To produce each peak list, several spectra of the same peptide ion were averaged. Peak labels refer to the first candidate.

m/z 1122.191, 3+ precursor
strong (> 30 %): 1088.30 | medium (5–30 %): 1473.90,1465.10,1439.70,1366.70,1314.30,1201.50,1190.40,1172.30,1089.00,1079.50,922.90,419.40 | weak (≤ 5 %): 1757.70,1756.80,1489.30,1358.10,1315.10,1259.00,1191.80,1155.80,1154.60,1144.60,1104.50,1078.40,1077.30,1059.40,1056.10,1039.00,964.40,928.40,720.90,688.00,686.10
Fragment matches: 419.40 y_3 +PFR, 922.90 y_16^2, 1088.30 y_19^2 +PSM[Oxidation], 1144.60 y_20^2 +L, 1201.50 y_21^2 +L, 1259.00 y_22^2 +D, 1439.70 y_25^2 +M[Oxidation]SQ, 1489.30 y_26^2 +V, 964.40 b_9, 1077.30 b_10 +L, 1190.40 b_11 +L, 1473.90 b_27^2, 1059.40 b_10-H2O, 1172.30 b_11-H2O, 1078.40 b_10 M+1
Likeliest peptide: DSGQVM[Oxidation]SQDLLPSM[Oxidation]TSNQPVFHNTEAVPFR
Conf.: good
Modifications: oxidation on M6 and oxidation on M14; Monoisotopic mass: 3363.5500 Da; Intensity explained: 72%

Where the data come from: The sample comes from Schizosaccharomyces pombe. Note that fragmentation was by CID. Fragment m/z values are accurate only to about 0.5.